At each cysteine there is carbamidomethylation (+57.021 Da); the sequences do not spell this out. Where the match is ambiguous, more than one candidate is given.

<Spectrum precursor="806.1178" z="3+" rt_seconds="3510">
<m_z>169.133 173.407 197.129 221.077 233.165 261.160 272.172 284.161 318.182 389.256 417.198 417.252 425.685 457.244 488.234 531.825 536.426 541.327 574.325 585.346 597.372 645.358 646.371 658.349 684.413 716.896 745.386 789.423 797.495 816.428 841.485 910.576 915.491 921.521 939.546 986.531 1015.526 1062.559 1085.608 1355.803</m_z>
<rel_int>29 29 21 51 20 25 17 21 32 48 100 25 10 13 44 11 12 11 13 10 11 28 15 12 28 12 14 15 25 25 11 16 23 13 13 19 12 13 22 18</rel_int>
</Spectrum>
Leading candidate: LFGVPAVLLTSLGSPIYTVAPVSD (fairly confident, 90%)
Molecular formula: C114H182N24O33 | Calculated mass: 2415.3301 Da | Cleavages seen: 11 of 23 | Protein's organism: Ferrimicrobium acidiphilum | Specificity: one end was not made by the enzyme
Identified fragments:
- 169.13: VP-CO internal
- 197.13: VP internal
- 221.08: y2
- 233.17: a2
- 261.16: b2
- 284.16: PVS internal
- 318.18: b3
- 389.26: a4
- 417.20: y4
- 417.25: b4
- 488.23: y5
- 574.33: PIYTV internal
- 585.35: b6
- 645.36: PIYTVA internal
- 684.41: b7
- 797.50: b8
- 910.58: b9
- 1355.80: b14

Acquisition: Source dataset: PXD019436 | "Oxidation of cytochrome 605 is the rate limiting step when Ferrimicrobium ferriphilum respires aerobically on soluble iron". The sample was obtained from Ferrimicrobium acidiphilum DSM 19497. The sample: strain: DSM 19497; material: cells. Digestion: trypsin. Instrument: Orbitrap Fusion, HCD.